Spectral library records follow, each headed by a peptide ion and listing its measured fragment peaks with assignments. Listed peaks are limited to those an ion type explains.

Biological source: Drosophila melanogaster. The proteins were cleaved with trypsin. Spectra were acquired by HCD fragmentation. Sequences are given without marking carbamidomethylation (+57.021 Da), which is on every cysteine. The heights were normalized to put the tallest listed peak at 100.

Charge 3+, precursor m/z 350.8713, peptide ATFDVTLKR
[
• (120.082,100%) immonium F
• (145.098,37%) a2
• (173.093,19%) b2
• (175.120,38%) y1
• (259.177,6%) y4++
• (286.188,6%) y2-NH3
• (303.215,13%) y2
• (308.712,17%) y5++
• (364.152,10%) internal-TFD
• (366.226,16%) y6++
• (416.300,25%) y3
• (439.760,16%) y7++
• (517.348,78%) y4
• (616.417,65%) y5
• (731.445,89%) y6
]
Posterior probability: 0.99

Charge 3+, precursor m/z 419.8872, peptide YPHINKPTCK
[
• (110.072,26%) immonium H
• (129.103,55%) y1-H2O
• (130.087,8%) y1-NH3
• (136.076,100%) immonium Y
• (147.114,15%) y1
• (207.125,5%) internal-PH-CO
• (223.156,17%) internal-HI-CO
• (226.156,4%) internal-KP
• (233.130,7%) a2
• (235.120,40%) internal-PH
• (251.151,14%) internal-HI
• (253.127,18%) y4++
• (261.125,11%) b2
• (307.145,14%) y2
• (333.181,4%) y8+++
• (348.206,7%) internal-PHI
• (365.532,6%) y9+++
• (380.174,4%) b3-H2O
• (398.183,6%) b3
• (408.192,12%) y3
• (462.248,4%) internal-PHIN
• (487.235,10%) y4-H2O
• (499.268,21%) y8++
• (505.246,48%) y4
• (547.795,13%) y9++
• (633.344,6%) y5
• (747.385,15%) y6
• (860.470,15%) y7
]
Posterior probability: 0.99

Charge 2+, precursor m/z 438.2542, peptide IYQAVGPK
[
• (101.072,8%) immonium Q
• (127.087,3%) internal-GP-CO
• (129.103,7%) y1-H2O
• (130.087,2%) y1-NH3
• (136.076,100%) immonium Y
• (147.113,5%) y1
• (155.082,5%) internal-GP
• (172.108,1%) internal-QA-CO
• (200.104,3%) internal-QA
• (226.156,6%) y2-H2O
• (244.167,20%) y2
• (249.161,77%) a2
• (277.156,10%) b2
• (283.177,5%) y3-H2O
• (292.130,9%) internal-YQ
• (299.173,3%) internal-QAV
• (301.188,54%) y3
• (363.167,9%) internal-YQA
• (400.257,27%) y4
• (405.215,3%) b3
• (462.234,2%) internal-YQAV
• (471.296,47%) y5
• (582.327,45%) y6-NH3
• (599.353,89%) y6
• (745.390,4%) y7-NH3
• (762.417,99%) y7
]
Posterior probability: 0.99

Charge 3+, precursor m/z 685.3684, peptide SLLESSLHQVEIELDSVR
[
• (110.072,13%) immonium H
• (173.129,100%) a2
• (175.120,15%) y1
• (199.181,5%) internal-LL-CO
• (201.124,50%) b2
• (215.140,14%) internal-LE-CO
• (227.176,4%) internal-LL
• (243.135,15%) internal-LE
• (314.209,5%) b3
• (361.220,17%) y3
• (476.249,12%) y4
• (589.334,18%) y5
• (662.851,6%) y11++
• (718.377,20%) y6
• (806.422,7%) y14++
• (831.459,16%) y7
• (861.941,6%) y15-H2O++
• (870.945,8%) y15++
• (927.490,14%) y16++
• (960.506,21%) y8
• (1059.572,20%) y9
• (1170.607,5%) y10-NH3
• (1187.628,18%) y10
• (1223.635,4%) b11
• (1324.692,9%) y11
]
Posterior probability: 0.99

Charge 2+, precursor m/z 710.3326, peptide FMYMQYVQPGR
[
• (101.072,22%) immonium Q
• (120.082,56%) immonium F
• (136.076,81%) immonium Y
• (175.120,61%) y1
• (228.136,28%) internal-VQ
• (251.122,96%) a2
• (260.108,16%) internal-MQ
• (267.118,24%) internal-MY-CO
• (279.118,85%) b2
• (295.113,14%) internal-MY
• (329.194,72%) y3
• (423.172,25%) internal-YMQ
• (442.182,34%) b3
• (457.254,26%) y4
• (556.322,49%) y5
• (719.386,100%) y6
• (830.421,22%) y7-NH3
• (847.447,97%) y7
• (978.486,82%) y8
• (1141.550,93%) y9
]
Posterior probability: 0.99